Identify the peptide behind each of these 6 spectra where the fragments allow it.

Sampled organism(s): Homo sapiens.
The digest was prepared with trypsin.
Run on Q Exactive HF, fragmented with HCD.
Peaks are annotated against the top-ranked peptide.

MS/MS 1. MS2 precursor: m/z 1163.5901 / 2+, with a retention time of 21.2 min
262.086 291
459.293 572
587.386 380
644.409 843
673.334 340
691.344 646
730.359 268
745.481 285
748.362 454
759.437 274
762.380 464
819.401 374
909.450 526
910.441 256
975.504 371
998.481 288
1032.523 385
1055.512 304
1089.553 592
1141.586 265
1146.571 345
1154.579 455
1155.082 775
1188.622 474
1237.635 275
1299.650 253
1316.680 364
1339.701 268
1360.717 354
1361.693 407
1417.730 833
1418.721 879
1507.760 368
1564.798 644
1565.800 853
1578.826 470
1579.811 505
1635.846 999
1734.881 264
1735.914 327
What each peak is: y5 at 459.293, y6 +K[Carbamidomethyl] at 644.409, y7 +D at 759.437, y9 +SE at 975.504, y10 +N at 1089.553, y11 +V at 1188.622, y12 +Q at 1316.680, y13 +T at 1417.730, y14 +F at 1564.798, y15 +A at 1635.846, b6 at 691.344, b7 +A at 762.380, b8 +F at 909.450, b11 +TQV at 1237.635, b18++ at 998.481, y12-NH3 at 1299.650, b6-H2O at 673.334, parent-H2O++ at 1154.579, parent-NH3++ at 1155.082, TC[Carbamidomethyl] internal at 262.086, y13 M+1 at 1418.721, y14 M+1 at 1565.800
Call: KTC[Carbamidomethyl]TTVAFTQVNSEDK[Carbamidomethyl]GALAK
Probability: 55%
Lower-ranked matches: KTC[Carbamidomethyl]TTVAFTQVNSED[Carbamidomethyl]KGALAK (20%); another sequence or form (25%)
The fragments leave the site open.

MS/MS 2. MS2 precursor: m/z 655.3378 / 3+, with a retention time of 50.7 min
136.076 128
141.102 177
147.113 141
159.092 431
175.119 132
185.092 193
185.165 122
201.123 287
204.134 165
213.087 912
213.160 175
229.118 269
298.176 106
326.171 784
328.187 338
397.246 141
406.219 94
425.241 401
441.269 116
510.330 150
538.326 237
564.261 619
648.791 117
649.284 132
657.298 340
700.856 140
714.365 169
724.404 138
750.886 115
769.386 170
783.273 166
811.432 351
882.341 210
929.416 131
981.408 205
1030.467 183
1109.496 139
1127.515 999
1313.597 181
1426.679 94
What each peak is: y1 +K at 147.113, y6 at 769.386, y7 +C[Carbamidomethyl] at 929.416, y8 +T at 1030.467, y9 +P at 1127.515, y9++ at 564.261, y10 +W at 1313.597, y10++ at 657.298, y11 +L at 1426.679, b3 +IPD at 326.171, b5 +IV at 538.326, y9-H2O at 1109.496, y10-NH3++ at 648.791, a3 at 298.176, a5 at 510.330, PD-CO internal at 185.092, IV-CO internal at 185.165, DI-CO internal at 201.123, PD internal at 213.087, IV internal at 213.160, DI internal at 229.118, DIV internal at 328.187, PDIV internal at 425.241, DIVL internal at 441.269, PDIVLW internal at 724.404, PTC[Carbamidomethyl]H[Carbamidomethyl]DD internal at 783.273, immonium W at 159.092
Call: IPDIVLWPTC[Carbamidomethyl]H[Carbamidomethyl]DDVVK
Probability: 35%
Lower-ranked matches: IPDIVLWPTC[Carbamidomethyl]HD[Carbamidomethyl]DVVK (15%); IPDIVLWPTC[Carbamidomethyl]HDD[Carbamidomethyl]VVK (15%); IPDIVLWPTC[Carbamidomethyl]HDDVVK[Carbamidomethyl] (5%); another sequence or form (30%)
The fragments leave the site open.

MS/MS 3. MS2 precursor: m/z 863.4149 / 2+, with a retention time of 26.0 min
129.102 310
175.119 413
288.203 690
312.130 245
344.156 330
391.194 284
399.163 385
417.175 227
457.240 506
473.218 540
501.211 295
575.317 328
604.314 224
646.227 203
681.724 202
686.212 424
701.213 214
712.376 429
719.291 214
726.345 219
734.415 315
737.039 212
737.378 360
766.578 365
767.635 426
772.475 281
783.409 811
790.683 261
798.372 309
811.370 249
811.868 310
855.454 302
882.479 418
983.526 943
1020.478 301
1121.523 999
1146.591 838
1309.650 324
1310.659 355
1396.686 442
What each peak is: y1 +R at 175.119, y3 +SE at 391.194, y5 +AI at 575.317, y6 +H at 712.376, y7 +A at 783.409, y8 +V at 882.479, y9 +T at 983.526, y10 +Y at 1146.591, y11 +Y at 1309.650, y12 +S at 1396.686, b4 at 417.175, b3-H2O at 312.130, b4-H2O at 399.163, y11 M+1 at 1310.659
Call: [Carbamidomethyl]-GSQSYYTVAHAISER
Probability: 60%
Lower-ranked matches: another sequence or form (40%)

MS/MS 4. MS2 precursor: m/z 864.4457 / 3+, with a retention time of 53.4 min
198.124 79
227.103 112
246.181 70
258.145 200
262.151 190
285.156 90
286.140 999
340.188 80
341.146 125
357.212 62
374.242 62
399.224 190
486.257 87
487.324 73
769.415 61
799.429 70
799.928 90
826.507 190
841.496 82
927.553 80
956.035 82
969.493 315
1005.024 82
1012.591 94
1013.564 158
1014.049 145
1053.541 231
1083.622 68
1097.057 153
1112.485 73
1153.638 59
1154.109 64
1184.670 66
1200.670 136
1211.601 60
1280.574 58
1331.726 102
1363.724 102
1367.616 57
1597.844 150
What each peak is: y2 +VK at 246.181, y3 +Q at 374.242, y4 +L at 487.324, y7 +PEL at 826.507, y8 +T at 927.553, y10 +C[Carbamidomethyl]L at 1200.670, y11 +Y at 1363.724, y13 +PH at 1597.844, y13++ at 799.429, y16++ +PEN at 969.493, y17++ +A at 1005.024, y18++ +P at 1053.541, y19++ +S at 1097.057, b2 +[Carbamidomethyl]-ID at 286.140, b3 +I at 399.224, b4 +S at 486.257, y3-NH3 at 357.212, a2 at 258.145, PE internal at 227.103, PEL internal at 340.188, PEN internal at 341.146, y13++ M+1 at 799.928
Call: [Carbamidomethyl]-IDISPAPENPHYC[Carbamidomethyl]LTPELLQVK
Probability: 65%
Lower-ranked matches: ID[Carbamidomethyl]ISPAPENPHYC[Carbamidomethyl]LTPELLQVK (10%); another sequence or form (25%)
The fragments leave the site open.

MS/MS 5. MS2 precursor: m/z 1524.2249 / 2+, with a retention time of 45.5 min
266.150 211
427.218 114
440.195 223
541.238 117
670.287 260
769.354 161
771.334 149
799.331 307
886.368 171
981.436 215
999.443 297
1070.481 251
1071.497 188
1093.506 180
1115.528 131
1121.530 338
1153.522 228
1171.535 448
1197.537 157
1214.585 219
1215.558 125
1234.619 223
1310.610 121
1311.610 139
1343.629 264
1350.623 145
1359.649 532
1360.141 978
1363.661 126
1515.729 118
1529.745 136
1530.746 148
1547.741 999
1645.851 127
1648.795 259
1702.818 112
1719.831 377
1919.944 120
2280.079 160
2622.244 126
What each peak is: y10 at 1121.530, y11 +I at 1234.619, y12 +E at 1363.661, y14 +PS at 1547.741, y15 +T at 1648.795, y16 +A at 1719.831, y18 +SI at 1919.944, y25++ at 1359.649, b4 at 427.218, b7 +PAC[Propionamide] at 769.354, b9 +TE at 999.443, y14-H2O at 1529.745, y16-NH3 at 1702.818, y25-H2O++ at 1350.623, b9-H2O at 981.436, PPA internal at 266.150, PPAC[Propionamide] internal at 440.195, PPAC[Propionamide]TE internal at 670.287, y25++ M+1 at 1360.141, y14-H2O M+1 at 1530.746
Call: IDTPPAC[Propionamide]TEESIATPSEIKTENDTVESV
Probability: 40%
Lower-ranked matches: another sequence or form (60%)

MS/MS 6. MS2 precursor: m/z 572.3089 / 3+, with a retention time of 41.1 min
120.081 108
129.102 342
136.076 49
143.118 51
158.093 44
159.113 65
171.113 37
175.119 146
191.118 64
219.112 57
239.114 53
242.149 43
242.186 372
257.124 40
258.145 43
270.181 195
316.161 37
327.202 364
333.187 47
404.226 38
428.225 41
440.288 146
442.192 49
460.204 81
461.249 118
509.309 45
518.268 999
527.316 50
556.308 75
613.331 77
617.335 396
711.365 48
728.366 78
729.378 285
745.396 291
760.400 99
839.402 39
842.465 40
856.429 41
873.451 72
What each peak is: y1 +R at 175.119, y3 +SA at 333.187, y4 +A at 404.226, y5 +G at 461.249, y6 +G at 518.268, y7 +V at 617.335, y8 +Q at 745.396, y9 +Q at 873.451, b2 +[Carbamidomethyl]-VI at 270.181, b3 +G at 327.202, b4 +L at 440.288, b5 +S at 527.316, b7 +SD at 729.378, b8 +L at 842.465, y1-NH3 at 158.093, y3-NH3 at 316.161, y8-NH3 at 728.366, y9-NH3 at 856.429, y9-H2O++ at 428.225, b5-H2O at 509.309, b7-H2O at 711.365, a1 at 129.102, a2 at 242.186, IG-CO internal at 143.118, IG internal at 171.113, LQ internal at 242.149, QQ internal at 257.124, GLS internal at 258.145
Call: [Carbamidomethyl]-VIGLSSDLQQVGGASAR
Probability: 70%
Lower-ranked matches: another sequence or form (30%)